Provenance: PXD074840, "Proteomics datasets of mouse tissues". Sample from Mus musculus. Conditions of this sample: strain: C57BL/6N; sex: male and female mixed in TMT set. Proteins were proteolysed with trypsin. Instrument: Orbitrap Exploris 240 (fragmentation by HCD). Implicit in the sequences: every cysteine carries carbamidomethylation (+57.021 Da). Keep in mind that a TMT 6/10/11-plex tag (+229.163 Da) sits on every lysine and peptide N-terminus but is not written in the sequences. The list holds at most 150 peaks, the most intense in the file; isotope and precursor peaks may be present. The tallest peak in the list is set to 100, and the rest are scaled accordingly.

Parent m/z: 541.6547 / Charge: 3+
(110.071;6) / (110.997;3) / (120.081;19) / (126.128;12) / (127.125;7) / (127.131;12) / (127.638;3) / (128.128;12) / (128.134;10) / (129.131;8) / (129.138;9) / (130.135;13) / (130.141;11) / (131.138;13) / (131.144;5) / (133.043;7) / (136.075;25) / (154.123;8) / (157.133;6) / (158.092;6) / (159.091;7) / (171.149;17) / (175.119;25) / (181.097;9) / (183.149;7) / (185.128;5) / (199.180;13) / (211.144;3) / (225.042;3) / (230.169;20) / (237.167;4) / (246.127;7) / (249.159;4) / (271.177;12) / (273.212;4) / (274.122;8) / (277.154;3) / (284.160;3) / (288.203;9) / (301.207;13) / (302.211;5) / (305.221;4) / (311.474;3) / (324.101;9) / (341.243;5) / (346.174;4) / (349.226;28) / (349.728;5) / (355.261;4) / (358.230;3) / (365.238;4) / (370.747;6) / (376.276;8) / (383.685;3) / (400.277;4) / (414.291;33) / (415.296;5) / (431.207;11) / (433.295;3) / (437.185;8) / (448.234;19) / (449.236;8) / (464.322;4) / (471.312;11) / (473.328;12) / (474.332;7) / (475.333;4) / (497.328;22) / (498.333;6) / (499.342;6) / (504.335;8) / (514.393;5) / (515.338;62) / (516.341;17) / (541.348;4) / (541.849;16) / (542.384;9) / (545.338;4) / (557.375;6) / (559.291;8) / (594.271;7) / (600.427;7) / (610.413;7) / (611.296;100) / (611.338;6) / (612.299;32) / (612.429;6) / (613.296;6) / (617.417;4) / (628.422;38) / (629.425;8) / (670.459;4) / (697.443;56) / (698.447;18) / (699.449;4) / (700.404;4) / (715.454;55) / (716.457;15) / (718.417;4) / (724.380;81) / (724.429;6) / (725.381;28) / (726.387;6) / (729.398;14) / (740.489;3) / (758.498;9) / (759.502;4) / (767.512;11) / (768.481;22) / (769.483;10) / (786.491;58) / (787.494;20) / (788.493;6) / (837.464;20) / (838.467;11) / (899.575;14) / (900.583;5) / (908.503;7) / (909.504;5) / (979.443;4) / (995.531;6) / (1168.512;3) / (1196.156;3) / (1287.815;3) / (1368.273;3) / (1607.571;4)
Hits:
* AITLSALIYCLR | 99%
Chemical formula: C71[13C]4H128N17[15N]O19S | Precursor error: -0.4 ppm | Bonds covered: 11 of 11 | Source protein: 5-oxoprolinase (Oplah, Q8K010) | Protein's organism: Mus musculus | Neutral mass: 1621.942 Da | Residues the ladder does not order: none
Peak identities:
- y1, 175.119
- y2, 288.203
- y3, 448.234
- y4, 611.296
- y5, 724.380
- y6, 837.464
- y7, 908.503
- y8, 995.531
- b1, 301.207
- b2, 414.291
- b3, 515.338
- b4, 628.422
- b5, 715.454
- b6, 786.491
- b7, 899.575
- y1-NH3, 158.092
- y2-NH3, 271.177
- y3-NH3, 431.207
- y4-NH3, 594.271
- b3-H2O, 497.328
- b4-H2O, 610.413
- b5-H2O, 697.443
- b6-H2O, 768.481
- a1, 273.212
- a4, 600.427
- a6, 758.498
- internal-AL-CO, 157.133
- internal-AL, 185.128
- internal-CL-CO, 246.127
- internal-IY-CO, 249.159
- internal-CL, 274.122
- internal-IY, 277.154
- internal-YC, 324.101
- internal-IYC, 437.185
- imm C(cam), 133.043
- imm Y, 136.075
- whole tag, 230.169
- reporter ion, 126.128
- reporter ion, 127.125
- reporter ion, 127.131
- reporter ion, 128.128
- reporter ion, 128.134
- reporter ion, 129.131
- reporter ion, 129.138
- reporter ion, 130.135
- reporter ion, 130.141
- reporter ion, 131.138
- reporter ion, 131.144
- b1 isotope, 302.211
- b2 isotope, 415.296
- y3 isotope, 449.236
- b3-H2O isotope, 498.333
- b3 isotope, 516.341
- y4 isotope, 612.299
- b4 isotope, 629.425
- b5-H2O isotope, 698.447
- b5-H2O 2nd isotope, 699.449
- b5 isotope, 716.457
- y5 isotope, 725.381
- y5 2nd isotope, 726.387
- a6 isotope, 759.502
- b6-H2O isotope, 769.483
- b6 isotope, 787.494
- b6 2nd isotope, 788.493
- y6 isotope, 838.467
- b7 isotope, 900.583
- y7 isotope, 909.504